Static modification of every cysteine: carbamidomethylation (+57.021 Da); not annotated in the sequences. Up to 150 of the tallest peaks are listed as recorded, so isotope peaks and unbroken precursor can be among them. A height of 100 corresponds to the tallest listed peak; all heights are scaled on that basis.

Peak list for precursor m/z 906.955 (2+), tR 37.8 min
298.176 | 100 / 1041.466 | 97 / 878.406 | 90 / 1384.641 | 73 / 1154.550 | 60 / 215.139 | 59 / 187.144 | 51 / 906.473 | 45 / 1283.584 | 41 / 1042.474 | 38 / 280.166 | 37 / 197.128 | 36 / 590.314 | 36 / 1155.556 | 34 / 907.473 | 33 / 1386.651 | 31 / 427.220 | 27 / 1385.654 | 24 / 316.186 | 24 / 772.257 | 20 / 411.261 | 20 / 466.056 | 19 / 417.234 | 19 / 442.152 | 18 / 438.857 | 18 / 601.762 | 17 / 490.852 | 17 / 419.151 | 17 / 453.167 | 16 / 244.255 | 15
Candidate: ITTLTELYCQSNELK, secure
Modifications: only the fixed ones | Chemical formula: C78H129N19O28S | Explained intensity: 74% | Organism: Flavobacterium johnsoniae | Neutral mass: 1811.895 Da | Order not fixed by the main ion series: I1-T2, C9-Q10, S11-K15
Fragment annotation: 298.176 (b3-18) | 1041.466 (y8) | 878.406 (y7) | 1384.641 (y11) | 1154.550 (y9) | 215.139 (b2) | 187.144 (a2) | 1283.584 (y10) | 1042.474 (y8 iso1) | 197.128 (b2-18) | 590.314 (y5) | 1155.556 (y9 iso1) | 1386.651 (y11 iso2) | 1385.654 (y11 iso1) | 316.186 (b3) | 411.261 (b4-18) | 417.234 (internal TTLT)

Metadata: Material from Flavobacterium johnsoniae UW101 was analysed. Experimental condition: strain: UW101; extract: SDS-PAGE gel bands, trypsin digest. The protease here was trypsin. Mass spectrometer used: Orbitrap Fusion Lumos.